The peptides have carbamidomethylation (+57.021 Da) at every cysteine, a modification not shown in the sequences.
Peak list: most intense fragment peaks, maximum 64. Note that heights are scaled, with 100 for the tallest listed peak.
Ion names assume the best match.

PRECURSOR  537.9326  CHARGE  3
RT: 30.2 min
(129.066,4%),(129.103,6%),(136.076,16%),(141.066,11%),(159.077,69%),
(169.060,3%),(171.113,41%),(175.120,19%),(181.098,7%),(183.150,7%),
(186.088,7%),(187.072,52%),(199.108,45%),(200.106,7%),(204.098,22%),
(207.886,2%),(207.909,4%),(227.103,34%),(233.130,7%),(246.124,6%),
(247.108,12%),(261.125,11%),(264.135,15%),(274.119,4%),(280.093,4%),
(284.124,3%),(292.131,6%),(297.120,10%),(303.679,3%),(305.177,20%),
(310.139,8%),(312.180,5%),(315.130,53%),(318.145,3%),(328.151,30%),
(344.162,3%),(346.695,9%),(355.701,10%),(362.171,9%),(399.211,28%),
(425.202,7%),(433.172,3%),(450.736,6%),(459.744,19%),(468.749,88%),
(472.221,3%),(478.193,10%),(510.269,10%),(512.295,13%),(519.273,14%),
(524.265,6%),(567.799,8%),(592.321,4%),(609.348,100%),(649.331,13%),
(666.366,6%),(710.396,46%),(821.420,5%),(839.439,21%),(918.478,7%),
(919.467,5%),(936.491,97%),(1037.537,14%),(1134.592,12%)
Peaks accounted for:
175.120  y1
312.180  y2
399.211  y3
200.106  y3++
512.295  y4
609.348  y5
305.177  y5++
710.396  y6
355.701  y6++
839.439  y7
936.491  y8
468.749  y8++
1037.537  y9
519.273  y9++
1134.592  y10
567.799  y10++
649.331  y11++
187.072  b2
315.130  b3
478.193  b4
592.321  y5-NH3
346.695  y6-H2O++
821.420  y7-H2O
918.478  y8-H2O
919.467  y8-NH3
459.744  y8-H2O++
510.269  y9-H2O++
169.060  b2-H2O
297.120  b3-H2O
159.077  a2
171.113  int. PT-CO
181.098  int. PT-H2O
199.108  int. PT
227.103  int. PE
233.130  int. YP-CO
261.125  int. YP
264.135  int. QY-CO
292.131  int. QY
310.139  int. TPE-H2O
328.151  int. TPE
344.162  int. YPT-H2O
362.171  int. YPT
425.202  int. PTPE
136.076  Y immonium
Likeliest peptide: DAQYPTPETPISHR, 0.65; DAQYPTPETPLSHR, 0.30
Neutral mass: 1610.776 Da

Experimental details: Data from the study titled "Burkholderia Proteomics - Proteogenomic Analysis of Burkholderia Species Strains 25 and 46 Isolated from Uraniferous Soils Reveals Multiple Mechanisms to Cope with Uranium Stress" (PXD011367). The sample was sourced from Burkholderia sp. H5.7(2011). Recorded for this sample: strain: SRS-46; genome: SAMN08567954; material: cells; treatment: uranyl nitrate; dose: 1000 µM uranium; time: 1 day; medium: 4 M medium with 0.04% yeast extract. Protein cleavage by trypsin. Measured on Q Exactive.